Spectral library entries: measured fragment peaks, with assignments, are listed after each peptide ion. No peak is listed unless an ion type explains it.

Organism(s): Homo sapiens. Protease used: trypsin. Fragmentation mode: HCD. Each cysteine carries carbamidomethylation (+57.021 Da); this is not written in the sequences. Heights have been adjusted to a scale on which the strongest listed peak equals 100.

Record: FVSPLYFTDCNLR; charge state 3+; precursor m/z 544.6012
1. 120.081:100 imm F
2. 136.076:41 imm Y
3. 157.098:4 int. SP-CO
4. 175.119:11 y1
5. 183.150:10 int. PL-CO
6. 185.092:6 int. SP
7. 211.145:9 int. PL
8. 219.150:15 a2
9. 247.145:3 b2
10. 283.145:17 int. YF-CO
11. 298.177:7 int. SPL
12. 311.140:5 int. YF
13. 374.209:4 int. PLY
14. 402.246:4 y3
15. 562.277:16 y4
16. 677.304:15 y5
17. 707.377:3 b6
18. 778.351:20 y6
19. 907.408:3 y7-H2O
20. 925.422:9 y7
21. 1070.473:4 y8-H2O
22. 1088.485:4 y8
Assignment confidence: 99%

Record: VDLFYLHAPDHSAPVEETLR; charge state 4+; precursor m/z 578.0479
1. 169.097:54 int. AP
2. 169.133:37 int. PV-CO
3. 175.119:69 y1
4. 181.108:15 int. HA-CO
5. 186.123:51 y3-H2O++
6. 187.107:35 a2
7. 197.128:17 int. PV
8. 201.123:79 int. DL-CO
9. 209.103:38 int. HA
10. 215.103:34 b2
11. 223.155:8 int. LH-CO
12. 229.118:42 int. DL
13. 233.165:29 int. LF-CO
14. 251.150:28 int. LH
15. 253.092:6 int. DH
16. 261.159:23 int. LF
17. 271.177:6 y2-NH3
18. 283.144:26 int. FY-CO
19. 311.138:19 int. FY
20. 322.186:12 int. LHA
21. 326.170:7 int. PVE
22. 350.146:6 int. PDH
23. 389.250:28 y3
24. 414.213:15 int. YLH
25. 421.183:7 int. HAPD
26. 422.234:16 y7++
27. 518.295:32 y4
28. 561.287:6 y10-NH3++
29. 629.325:14 y5-H2O
30. 647.333:45 y5
31. 666.832:16 y12-H2O++
32. 675.830:15 y12++
33. 746.404:25 y6
34. 771.367:6 y14-NH3++
35. 843.455:100 y7
36. 1001.530:29 y9
37. 1138.588:20 y10
38. 1332.663:6 y12-H2O
39. 1350.659:32 y12
Assignment confidence: 90%